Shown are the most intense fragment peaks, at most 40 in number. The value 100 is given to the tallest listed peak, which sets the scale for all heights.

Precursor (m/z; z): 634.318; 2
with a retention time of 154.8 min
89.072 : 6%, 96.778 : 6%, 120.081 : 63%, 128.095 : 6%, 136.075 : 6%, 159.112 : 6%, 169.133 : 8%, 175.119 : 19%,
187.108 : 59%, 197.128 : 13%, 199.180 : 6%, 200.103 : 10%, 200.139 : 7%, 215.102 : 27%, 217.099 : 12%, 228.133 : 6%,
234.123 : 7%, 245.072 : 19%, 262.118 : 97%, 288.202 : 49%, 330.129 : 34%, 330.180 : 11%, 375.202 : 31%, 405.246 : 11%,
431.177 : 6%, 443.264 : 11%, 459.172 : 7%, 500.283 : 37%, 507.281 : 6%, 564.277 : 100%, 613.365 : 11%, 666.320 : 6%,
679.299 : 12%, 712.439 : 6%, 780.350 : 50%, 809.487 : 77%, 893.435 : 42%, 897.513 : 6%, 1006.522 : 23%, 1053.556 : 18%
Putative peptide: FNLLTDPYER
Estimated confidence: 0.99
Competing matches: none
Modifications: none | Calculated monoisotopic mass: 1266.6245 Da | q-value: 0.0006 | Peptide ends: one end was not made by the enzyme | Order taken from the database: F1-N2, P7-E9
Explained peaks:
89.072 : 6% [?], 96.778 : 6% [?], 120.081 : 63% [imm. F], 128.095 : 6% [?], 136.075 : 6% [imm. Y], 159.112 : 6% [?], 169.133 : 8% [?], 175.119 : 19% [y1],
187.108 : 59% [?], 197.128 : 13% [?], 199.180 : 6% [?], 200.103 : 10% [?], 200.139 : 7% [internal NL-CO], 215.102 : 27% [?], 217.099 : 12% [?], 228.133 : 6% [internal NL],
234.123 : 7% [a2], 245.072 : 19% [?], 262.118 : 97% [b2], 288.202 : 49% [?], 330.129 : 34% [?], 330.180 : 11% [?], 375.202 : 31% [b3], 405.246 : 11% [?],
431.177 : 6% [?], 443.264 : 11% [?], 459.172 : 7% [?], 500.283 : 37% [?], 507.281 : 6% [?], 564.277 : 100% [y4], 613.365 : 11% [?], 666.320 : 6% [?],
679.299 : 12% [y5], 712.439 : 6% [?], 780.350 : 50% [y6], 809.487 : 77% [?], 893.435 : 42% [y7], 897.513 : 6% [?], 1006.522 : 23% [y8], 1053.556 : 18% [?]

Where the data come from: The proteins had been digested by trypsin. Fragmentation was carried out by HCD, with Q Exactive as the instrument.